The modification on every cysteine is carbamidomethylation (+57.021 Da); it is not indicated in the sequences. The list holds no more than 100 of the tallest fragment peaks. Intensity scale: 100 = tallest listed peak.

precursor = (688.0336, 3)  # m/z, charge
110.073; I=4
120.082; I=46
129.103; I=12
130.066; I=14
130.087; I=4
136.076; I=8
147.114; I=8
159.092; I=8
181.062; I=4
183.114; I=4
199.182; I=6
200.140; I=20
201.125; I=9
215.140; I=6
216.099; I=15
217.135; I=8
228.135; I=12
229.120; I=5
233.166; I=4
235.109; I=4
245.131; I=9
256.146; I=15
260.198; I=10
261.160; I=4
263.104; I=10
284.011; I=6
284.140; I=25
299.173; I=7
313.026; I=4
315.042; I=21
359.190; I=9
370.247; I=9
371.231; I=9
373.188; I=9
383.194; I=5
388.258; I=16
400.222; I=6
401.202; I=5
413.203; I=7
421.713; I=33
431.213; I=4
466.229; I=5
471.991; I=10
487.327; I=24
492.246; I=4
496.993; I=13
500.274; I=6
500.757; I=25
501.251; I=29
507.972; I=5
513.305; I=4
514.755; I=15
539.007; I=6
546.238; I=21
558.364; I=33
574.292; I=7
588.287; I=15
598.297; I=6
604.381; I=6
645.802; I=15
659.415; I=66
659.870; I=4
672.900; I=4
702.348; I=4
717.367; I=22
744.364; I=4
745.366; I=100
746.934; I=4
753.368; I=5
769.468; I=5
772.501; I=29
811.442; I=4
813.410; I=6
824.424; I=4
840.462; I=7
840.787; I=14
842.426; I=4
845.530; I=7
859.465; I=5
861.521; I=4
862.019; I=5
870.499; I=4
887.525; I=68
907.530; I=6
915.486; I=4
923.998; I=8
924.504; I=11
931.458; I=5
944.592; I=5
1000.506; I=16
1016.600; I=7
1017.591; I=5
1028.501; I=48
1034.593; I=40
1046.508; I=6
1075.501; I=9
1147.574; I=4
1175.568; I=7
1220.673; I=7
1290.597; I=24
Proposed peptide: SQERPFPWFDLTAVQLK
Estimated confidence: high, 99%
Modifications: none
Molecular formula: C97H144N24O26
Calculated mass: 2061.0684 Da
Precursor error: +5.1 ppm
Explained intensity: 73%
Precursor neutral mass: 2061.079 Da
Order taken from the database: S1-Q2, E3-P5
Marked peaks: 147.114: y1, 260.198: y2, 388.258: y3, 487.327: y4, 558.364: y5, 659.415: y6, 772.501: y7, 887.525: y8, 1034.593: y9, 1220.673: y10, 923.998: y15++, 216.099: b2, 598.297: b5, 745.366: b6, 373.188: b6++, 842.426: b7, 421.713: b7++, 1028.501: b8, 514.755: b8++, 1175.568: b9, 588.287: b9++, 1290.597: b10, 645.802: b10++, 702.348: b11++, 129.103: y1-H2O, 130.087: y1-NH3, 370.247: y3-H2O, 371.231: y3-NH3, 870.499: y8-NH3, 915.486: y15-NH3++, 413.203: b7-NH3++, 717.367: a6, 1000.506: a8, 1147.574: a9, 200.140: int(VQ-CO), 201.125: int(DL-CO), 215.140: int(LT), 217.135: int(PF-CO), 228.135: int(VQ), 229.120: int(DL), 235.109: int(FD-CO), 245.131: int(PF), 256.146: int(PW-CO), 263.104: int(FD), 284.140: int(PW), 299.173: int(AVQ), 400.222: int(TAVQ), 401.202: int(DLTA), 431.213: int(FPW), 546.238: int(PWFD), 120.082: imm F, 159.092: imm W, 924.504: y15++ M+1

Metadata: The biological material was derived from Homo sapiens. For these spectra the fragmentation method was HCD.